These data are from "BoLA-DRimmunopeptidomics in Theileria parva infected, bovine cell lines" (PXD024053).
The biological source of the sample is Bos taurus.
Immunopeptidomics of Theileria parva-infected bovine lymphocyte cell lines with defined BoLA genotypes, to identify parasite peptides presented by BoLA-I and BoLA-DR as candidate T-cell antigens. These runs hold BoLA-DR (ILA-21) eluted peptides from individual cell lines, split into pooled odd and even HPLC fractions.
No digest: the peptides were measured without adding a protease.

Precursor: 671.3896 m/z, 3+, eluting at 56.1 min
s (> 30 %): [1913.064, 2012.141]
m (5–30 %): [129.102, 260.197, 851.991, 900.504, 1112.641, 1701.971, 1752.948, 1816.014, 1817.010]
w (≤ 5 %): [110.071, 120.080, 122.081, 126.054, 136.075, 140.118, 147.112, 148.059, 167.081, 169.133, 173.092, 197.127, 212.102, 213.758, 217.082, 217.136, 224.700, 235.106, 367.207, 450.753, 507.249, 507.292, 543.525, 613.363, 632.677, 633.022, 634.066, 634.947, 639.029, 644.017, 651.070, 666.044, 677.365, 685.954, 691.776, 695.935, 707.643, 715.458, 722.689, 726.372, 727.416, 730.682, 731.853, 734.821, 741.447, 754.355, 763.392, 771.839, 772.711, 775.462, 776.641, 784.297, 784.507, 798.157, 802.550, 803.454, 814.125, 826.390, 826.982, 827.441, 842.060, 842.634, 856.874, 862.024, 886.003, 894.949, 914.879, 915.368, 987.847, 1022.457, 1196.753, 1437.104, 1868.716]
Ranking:
1. VPNPSLKTFKPIDLSDLK | 90%
Modifications: none | Chemical formula: C93H154N22O27 | Monoisotopic mass: 2011.1354 Da | Precursor mass error: +5.8 ppm | Bond coverage: 7 of 17 | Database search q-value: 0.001 | From protein: Mapk-regulated corepressor-interacting protein 1 (LOC101908069, A0AAA9TQI3) | Species: Bos taurus | Order taken from the database: P4-K10, I12-D16
Matched peaks:
- 147.112: y1
- 260.197: y2
- 803.454: y7
- 900.504: y8
- 450.753: y8²⁺
- 1701.971: y15
- 1816.014: y16
- 1913.064: y17
- 197.127: b2
- 1112.641: b10
- 1752.948: b16
- 129.102: y1-H2O
- 169.133: a2
- 2012.141: p
- 120.080: imm F